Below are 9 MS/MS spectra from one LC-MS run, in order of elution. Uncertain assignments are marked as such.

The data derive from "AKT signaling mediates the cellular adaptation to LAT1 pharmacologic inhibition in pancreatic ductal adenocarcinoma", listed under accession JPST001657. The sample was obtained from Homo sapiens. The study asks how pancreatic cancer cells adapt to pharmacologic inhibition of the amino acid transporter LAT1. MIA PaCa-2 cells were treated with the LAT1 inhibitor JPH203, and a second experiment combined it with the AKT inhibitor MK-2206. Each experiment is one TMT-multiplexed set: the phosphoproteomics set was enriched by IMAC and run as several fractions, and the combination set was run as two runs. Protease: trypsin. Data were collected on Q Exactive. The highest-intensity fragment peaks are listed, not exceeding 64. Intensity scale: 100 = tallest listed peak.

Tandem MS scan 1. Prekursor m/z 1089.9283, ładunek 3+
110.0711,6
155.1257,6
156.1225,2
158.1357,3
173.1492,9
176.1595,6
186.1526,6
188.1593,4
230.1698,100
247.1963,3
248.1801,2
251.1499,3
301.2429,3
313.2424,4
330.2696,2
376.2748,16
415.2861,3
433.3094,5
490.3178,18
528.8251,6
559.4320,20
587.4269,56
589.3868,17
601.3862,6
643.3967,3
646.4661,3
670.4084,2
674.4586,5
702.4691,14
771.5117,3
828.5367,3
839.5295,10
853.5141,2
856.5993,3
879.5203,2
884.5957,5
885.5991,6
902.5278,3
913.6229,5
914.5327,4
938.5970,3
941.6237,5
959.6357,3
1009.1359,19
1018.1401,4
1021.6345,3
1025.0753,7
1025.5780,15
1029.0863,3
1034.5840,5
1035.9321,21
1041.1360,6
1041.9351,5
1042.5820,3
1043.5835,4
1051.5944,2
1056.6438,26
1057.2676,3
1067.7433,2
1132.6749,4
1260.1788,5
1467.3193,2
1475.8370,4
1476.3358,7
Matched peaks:
376.2748,y1 +K[+229.1629]
490.3178,y2 +N
589.3868,y3 +V
702.4691,y4 +L
839.5295,y5 +H
938.5970,y6 +V
587.4269,b1 +[+229.1629]-K[+229.1629]
771.5117,b3 +PS
828.5367,b4 +G
941.6237,b5 +L
1056.6438,b6 +N[+0.9840]
528.8251,b6++
1021.6345,y7-CH4SO
1042.5820,b14-H3PO4++
559.4320,a1
913.6229,a5
110.0711,imm H
230.1698,intact tag
Hits:
1. [+229.1629]-K[+229.1629]PSGLN[+0.9840]GEAS[+79.9663]K[+229.1629]SQEM[+15.9949]VHLVNK[+229.1629] via the M+1 peak, 90%
Chemical formula: C127[13C]16H241N32[15N]4O45PS

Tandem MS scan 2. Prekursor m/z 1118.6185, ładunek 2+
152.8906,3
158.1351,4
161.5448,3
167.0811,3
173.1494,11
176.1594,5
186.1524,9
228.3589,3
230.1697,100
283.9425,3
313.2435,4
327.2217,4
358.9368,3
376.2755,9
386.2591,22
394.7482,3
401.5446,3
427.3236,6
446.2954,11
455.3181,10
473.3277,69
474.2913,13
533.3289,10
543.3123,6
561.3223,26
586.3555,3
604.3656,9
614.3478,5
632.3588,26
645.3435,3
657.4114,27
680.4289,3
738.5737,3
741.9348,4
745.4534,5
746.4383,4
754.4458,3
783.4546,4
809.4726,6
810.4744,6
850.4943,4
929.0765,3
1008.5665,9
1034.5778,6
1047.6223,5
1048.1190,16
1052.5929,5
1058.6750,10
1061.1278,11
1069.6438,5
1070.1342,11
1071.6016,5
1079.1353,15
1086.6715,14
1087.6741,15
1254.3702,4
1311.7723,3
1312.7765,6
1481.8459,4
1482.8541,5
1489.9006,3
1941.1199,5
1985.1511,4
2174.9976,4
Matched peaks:
376.2755,y1 +K[+229.1629]
473.3277,y2 +P
657.4114,y4 +PS
327.2217,b1 +[+229.1629]-P
474.2913,b2 +F
561.3223,b3 +S
632.3588,b4 +A
1086.6715,b6 +PK[+229.1629]
1311.7723,b8 +PQ
455.3181,y2-H2O
1052.5929,y8-H3PO4
543.3123,b3-H2O
614.3478,b4-H2O
1481.8459,b10-H3PO4
446.2954,a2
533.3289,a3
604.3656,a4
1058.6750,a6
680.4289,int(PK[+229.1629]PQ)
230.1697,intact tag
1087.6741,b6 13C
1482.8541,b10-H3PO4 13C
Hits:
1. [+229.1629]-PFSAPK[+229.1629]PQTS[+79.9663]PSPK[+229.1629], 85%
2. [+229.1629]-PFSAPK[+229.1629]PQT[+79.9663]SPSPK[+229.1629], 10%
Chemical formula: C91[13C]12H166N20[15N]3O29P
Precursor error: -2.2 ppm

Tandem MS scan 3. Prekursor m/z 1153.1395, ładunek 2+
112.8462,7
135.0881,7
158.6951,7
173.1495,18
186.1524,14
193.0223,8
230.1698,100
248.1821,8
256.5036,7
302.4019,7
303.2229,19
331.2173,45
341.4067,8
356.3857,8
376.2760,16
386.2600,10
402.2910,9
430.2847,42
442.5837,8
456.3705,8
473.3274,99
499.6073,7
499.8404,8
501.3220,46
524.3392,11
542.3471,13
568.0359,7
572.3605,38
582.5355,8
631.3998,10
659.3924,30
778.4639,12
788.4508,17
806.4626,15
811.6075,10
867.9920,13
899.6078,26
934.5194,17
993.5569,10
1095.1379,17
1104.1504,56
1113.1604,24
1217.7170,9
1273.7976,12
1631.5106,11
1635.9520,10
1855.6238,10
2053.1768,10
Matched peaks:
376.2760,y1 +K[+229.1629]
473.3274,y2 +P
331.2173,b1 +[+229.1629]-T
430.2847,b2 +V
501.3220,b3 +A
572.3605,b4 +A
659.3924,b5 +S
806.4626,b6 +F
934.5194,b7 +Q
542.3471,y3-H3PO4
899.6078,y4-H3PO4
1273.7976,y8-H3PO4
1635.9520,y11-H3PO4
788.4508,b6-H2O
867.9920,b13-H3PO4++
303.2229,a1
402.2910,a2
631.3998,a5
778.4639,a6
1104.1504,precursor-H3PO4++
230.1698,intact tag
Hits:
1. [+229.1629]-TVAASFQSTSVK[+229.1629]S[+79.9663]PK[+229.1629], 99%
Chemical formula: C91[13C]12H173N21[15N]3O32P
Precursor error: -2.4 ppm

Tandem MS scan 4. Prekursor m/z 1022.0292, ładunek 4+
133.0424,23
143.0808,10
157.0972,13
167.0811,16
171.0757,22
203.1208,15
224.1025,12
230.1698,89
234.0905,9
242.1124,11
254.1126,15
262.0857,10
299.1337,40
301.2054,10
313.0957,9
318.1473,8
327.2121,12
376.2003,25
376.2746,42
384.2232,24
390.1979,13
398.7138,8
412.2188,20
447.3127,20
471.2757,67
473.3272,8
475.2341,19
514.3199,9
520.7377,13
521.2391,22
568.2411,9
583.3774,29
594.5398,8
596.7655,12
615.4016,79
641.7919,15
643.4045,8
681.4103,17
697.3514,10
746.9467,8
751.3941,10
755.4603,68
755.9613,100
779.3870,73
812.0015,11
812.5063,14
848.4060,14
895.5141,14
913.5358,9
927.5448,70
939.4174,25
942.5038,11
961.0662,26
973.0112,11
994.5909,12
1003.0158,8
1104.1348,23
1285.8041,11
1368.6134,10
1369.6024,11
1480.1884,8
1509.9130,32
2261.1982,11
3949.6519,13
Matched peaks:
376.2746,y1 +K[+229.1629]
447.3127,y2 +A
615.4016,y4 +PA
927.5448,y7 +PSQ
1509.9130,y10 +PQK[+229.1629]
755.4603,y10++
812.0015,y11++ +I
961.0662,y14++ +PSN
301.2054,b1 +[+229.1629]-A
779.3870,b5
939.4174,b6 +C[+57.0215]
746.9467,y10-NH3++
471.2757,b3-H3PO4
681.4103,b5-H3PO4
1368.6134,b11-H2O
751.3941,a5
143.0808,int(AA)
234.0905,int(C[+57.0215]T-CO)
262.0857,int(C[+57.0215]T)
299.1337,int(PSN)
318.1473,int(SMV)
412.2188,int(PSNI)
583.3774,int(PQK[+229.1629])
895.5141,int(PQK[+229.1629]PSQ)
133.0424,imm C(cam)
230.1698,intact tag
755.9613,y10++ 13C
812.5063,y11++ 13C
Hits:
1. [+229.1629]-ATS[+79.9663]PLC[+57.0215]TSTASMVSSSPSTPSNIPQK[+229.1629]PSQPAAK[+229.1629] via the M+2 peak, 80%
2. [+229.1629]-AT[+79.9663]SPLC[+57.0215]TSTASMVSSSPSTPSNIPQK[+229.1629]PSQPAAK[+229.1629] via the M+2 peak, 10%

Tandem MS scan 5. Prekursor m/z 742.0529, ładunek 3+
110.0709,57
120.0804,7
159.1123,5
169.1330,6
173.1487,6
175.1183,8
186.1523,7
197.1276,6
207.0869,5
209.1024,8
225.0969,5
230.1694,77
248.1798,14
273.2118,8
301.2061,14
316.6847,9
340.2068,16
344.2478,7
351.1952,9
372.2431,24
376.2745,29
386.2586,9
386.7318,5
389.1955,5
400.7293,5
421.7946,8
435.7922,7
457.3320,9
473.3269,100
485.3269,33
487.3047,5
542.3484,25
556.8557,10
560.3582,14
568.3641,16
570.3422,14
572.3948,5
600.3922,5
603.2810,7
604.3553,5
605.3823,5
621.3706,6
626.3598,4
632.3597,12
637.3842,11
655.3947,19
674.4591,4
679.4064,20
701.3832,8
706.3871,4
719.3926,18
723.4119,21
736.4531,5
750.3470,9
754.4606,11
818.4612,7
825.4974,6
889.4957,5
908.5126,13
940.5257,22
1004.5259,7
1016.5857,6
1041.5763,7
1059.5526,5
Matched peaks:
376.2745,y1 +K[+229.1629]
473.3269,y2 +P
389.1955,y4++ +HS[+79.9663]
301.2061,b1 +[+229.1629]-A
372.2431,b2 +A
485.3269,b3 +L
632.3597,b4 +M[+15.9949]
719.3926,b5 +S
818.4612,b6 +V
889.4957,b7 +A
1004.5259,b8 +D
542.3484,y3-H3PO4
679.4064,y4-H3PO4
340.2068,y4-H3PO4++
908.5126,y7-H3PO4
568.3641,b4-CH4SO
655.3947,b5-CH4SO
701.3832,b5-H2O
754.4606,b6-CH4SO
825.4974,b7-CH4SO
940.5257,b8-CH4SO
1041.5763,b9-CH4SO
273.2118,a1
344.2478,a2
457.3320,a3
209.1024,int(AH)
110.0709,imm H
230.1694,intact tag
Hits:
1. [+229.1629]-AALM[+15.9949]SVADTLGTAHS[+79.9663]PK[+229.1629], 99%
Chemical formula: C87[13C]8H161N22[15N]2O32PS
Precursor error: -0.3 ppm

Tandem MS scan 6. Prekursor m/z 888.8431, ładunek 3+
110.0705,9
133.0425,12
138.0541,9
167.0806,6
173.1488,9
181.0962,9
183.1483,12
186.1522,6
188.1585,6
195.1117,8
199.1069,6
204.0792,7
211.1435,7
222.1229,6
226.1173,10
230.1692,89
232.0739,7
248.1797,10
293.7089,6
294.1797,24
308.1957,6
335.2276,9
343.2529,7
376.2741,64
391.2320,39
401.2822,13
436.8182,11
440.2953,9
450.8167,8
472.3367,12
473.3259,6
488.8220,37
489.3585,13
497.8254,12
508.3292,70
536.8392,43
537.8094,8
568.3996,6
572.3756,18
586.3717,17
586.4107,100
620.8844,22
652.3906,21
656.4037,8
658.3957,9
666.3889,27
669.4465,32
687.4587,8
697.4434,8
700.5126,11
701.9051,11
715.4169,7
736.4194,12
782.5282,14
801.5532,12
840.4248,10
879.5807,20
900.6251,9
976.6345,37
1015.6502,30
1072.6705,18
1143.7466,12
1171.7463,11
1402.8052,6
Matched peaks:
376.2741,y1 +K[+229.1629]
489.3585,y2 +I
586.4107,y3 +P
293.7089,y3++
687.4587,y4 +T
497.8254,y7++ +PPL
700.5126,b2 +[+229.1629]-K[+229.1629]L
801.5532,b3 +T
401.2822,b3++
900.6251,b4 +V
450.8167,b4++
1015.6502,b5 +N[+0.9840]
508.3292,b5++
1072.6705,b6 +G
536.8392,b6++
1171.7463,b7 +V
586.3717,b7++
666.3889,b8++ +C[+57.0215]
1402.8052,b9 +A
701.9051,b9++
472.3367,y2-NH3
568.3996,y3-H2O
669.4465,y4-H2O
335.2276,y4-H2O++
782.5282,y5-H2O
879.5807,y6-H2O
440.2953,y6-H2O++
976.6345,y7-H2O
488.8220,y7-H2O++
736.4194,b10-H3PO4++
1143.7466,a7
181.0962,int(TP-H2O)
183.1483,int(PL-CO)
195.1117,int(PP)
199.1069,int(TP)
204.0792,int(C[+57.0215]A-CO)
211.1435,int(PL)
232.0739,int(C[+57.0215]A)
308.1957,int(PPL)
133.0425,imm C(cam)
230.1692,intact tag
Hits:
1. [+229.1629]-K[+229.1629]LTVN[+0.9840]GVC[+57.0215]AS[+79.9663]TPPLTPIK[+229.1629], 90%
Chemical formula: C108[13C]12H206N24[15N]3O35PS
Precursor error: +5.0 ppm

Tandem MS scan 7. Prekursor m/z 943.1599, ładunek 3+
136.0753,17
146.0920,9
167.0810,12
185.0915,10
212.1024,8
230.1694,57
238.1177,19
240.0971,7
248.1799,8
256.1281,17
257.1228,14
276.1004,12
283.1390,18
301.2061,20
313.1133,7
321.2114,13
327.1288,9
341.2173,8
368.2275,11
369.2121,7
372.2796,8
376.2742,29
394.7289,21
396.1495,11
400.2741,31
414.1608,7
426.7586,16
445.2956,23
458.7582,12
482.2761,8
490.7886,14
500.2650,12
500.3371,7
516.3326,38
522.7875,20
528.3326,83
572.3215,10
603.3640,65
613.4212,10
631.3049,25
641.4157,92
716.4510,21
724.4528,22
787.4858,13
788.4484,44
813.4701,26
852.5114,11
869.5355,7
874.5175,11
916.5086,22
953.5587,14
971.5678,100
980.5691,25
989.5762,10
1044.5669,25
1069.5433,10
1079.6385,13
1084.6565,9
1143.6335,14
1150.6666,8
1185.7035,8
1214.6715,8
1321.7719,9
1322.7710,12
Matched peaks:
376.2742,y1 +K[+229.1629]
1069.5433,y8
301.2061,b1 +[+229.1629]-A
400.2741,b2 +V
528.3326,b3 +Q
641.4157,b4 +L
788.4484,b5 +M[+15.9949]
916.5086,b6 +Q
1044.5669,b7 +Q
1143.6335,b8 +V
1214.6715,b9 +A
445.2956,y2-H3PO4
516.3326,y3-H3PO4
603.3640,y4-H3PO4
716.4510,y5-H3PO4
787.4858,y6-H3PO4
874.5175,y7-H3PO4
971.5678,y8-H3PO4
1084.6565,y9-H3PO4
1185.7035,y10-H3PO4
724.4528,b5-CH4SO
852.5114,b6-CH4SO
980.5691,b7-CH4SO
1079.6385,b8-CH4SO
1150.6666,b9-CH4SO
372.2796,a2
500.3371,a3
613.4212,a4
167.0810,int(PS-H2O)
185.0915,int(PS)
238.1177,int(PSA-H2O)
256.1281,int(PSA)
257.1228,int(QQ)
276.1004,int(M[+15.9949]Q)
341.2173,int(VQL)
369.2121,int(LPSA)
230.1694,intact tag
Hits:
1. [+229.1629]-AVQLM[+15.9949]QQVASNGATLPSALSAS[+79.9663]K[+229.1629] via the M+1 peak, 99%
Chemical formula: C112[13C]8H207N30[15N]2O41PS

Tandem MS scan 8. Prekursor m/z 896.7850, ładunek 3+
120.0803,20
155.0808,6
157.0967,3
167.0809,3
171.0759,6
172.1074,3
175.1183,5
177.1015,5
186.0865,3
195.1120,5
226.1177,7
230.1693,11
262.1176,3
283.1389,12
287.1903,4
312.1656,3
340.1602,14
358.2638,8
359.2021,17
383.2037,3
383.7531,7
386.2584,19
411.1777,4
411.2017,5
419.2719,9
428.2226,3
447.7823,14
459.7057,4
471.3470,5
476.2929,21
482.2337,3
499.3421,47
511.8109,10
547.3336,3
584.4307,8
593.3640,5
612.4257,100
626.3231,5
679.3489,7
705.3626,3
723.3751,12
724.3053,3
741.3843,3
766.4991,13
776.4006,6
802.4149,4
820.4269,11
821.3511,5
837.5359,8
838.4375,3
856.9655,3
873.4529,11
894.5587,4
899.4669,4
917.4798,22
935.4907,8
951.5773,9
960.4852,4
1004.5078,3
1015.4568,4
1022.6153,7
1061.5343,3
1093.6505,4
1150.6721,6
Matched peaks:
175.1183,y1 +R
359.2021,y3 +PS
724.3053,y6 +PTS[+79.9663]
821.3511,y7 +P
411.1777,y7++
459.7057,y8++ +P
1015.4568,y9 +P
287.1903,b1 +[+229.1629]-G
386.2584,b2 +V
499.3421,b3 +L
612.4257,b4 +L
766.4991,b6 +PG
837.5359,b7 +A
894.5587,b8 +G
951.5773,b9 +G
1022.6153,b10 +A
1093.6505,b11 +A
1150.6721,b12 +G
428.2226,y4-H3PO4
626.3231,y6-H3PO4
723.3751,y7-H3PO4
820.4269,y8-H3PO4
917.4798,y9-H3PO4
1004.5078,y10-H3PO4
358.2638,a2
471.3470,a3
584.4307,a4
155.0808,int(PG)
186.0865,int(GAG)
195.1120,int(PP)
226.1177,int(PGA)
262.1176,int(GFG)
283.1389,int(PGAG)
340.1602,int(PGAGG)
120.0803,imm F
230.1693,intact tag
Hits:
1. [+229.1629]-GVLLPGAGGAAGFGMTSPPPPTS[+79.9663]PSR, 95%
Chemical formula: C113[13C]4H188N30[15N]O37PS
Precursor error: -0.5 ppm

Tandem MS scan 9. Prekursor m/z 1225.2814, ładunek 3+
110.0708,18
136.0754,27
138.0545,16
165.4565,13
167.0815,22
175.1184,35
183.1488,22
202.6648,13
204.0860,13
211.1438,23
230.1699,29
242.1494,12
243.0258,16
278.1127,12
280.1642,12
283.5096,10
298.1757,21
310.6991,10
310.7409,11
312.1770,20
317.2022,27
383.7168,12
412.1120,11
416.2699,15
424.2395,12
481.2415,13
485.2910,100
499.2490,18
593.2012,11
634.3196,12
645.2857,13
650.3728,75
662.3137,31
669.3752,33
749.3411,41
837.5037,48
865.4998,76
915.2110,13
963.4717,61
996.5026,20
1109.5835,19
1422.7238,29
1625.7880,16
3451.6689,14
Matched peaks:
175.1184,y1 +R
312.1770,y2 +H
650.3728,y5 +PQL
996.5026,y8 +MSQ
1109.5835,y9 +L
1422.7238,y12 +GQQ
317.2022,b1 +[+229.1629]-S
416.2699,b2 +V
963.4717,b7
485.2910,b3-H3PO4
662.3137,b4-H2O
669.3752,b5-H3PO4
749.3411,b5-H2O
865.4998,b7-H3PO4
183.1488,int(PL-CO)
211.1438,int(PL)
242.1494,int(QI)
278.1127,int(NY)
280.1642,int(PLS-H2O)
298.1757,int(PLS)
499.2490,int(PLSSN)
110.0708,imm H
136.0754,imm Y
230.1699,intact tag
Hits:
1. [+229.1629]-SVS[+79.9663]PSPVPLSSNYIAQISN[+0.9840]GQQLMSQPQLHR, 60%
2. [+229.1629]-SVS[+79.9663]PSPVPLSSNYIAQISNGQQLMSQPQLHR via the M+1 peak, 20%
3. [+229.1629]-SVS[+79.9663]PSPVPLSSN[+0.9840]YIAQISNGQQLMSQPQLHR, 10%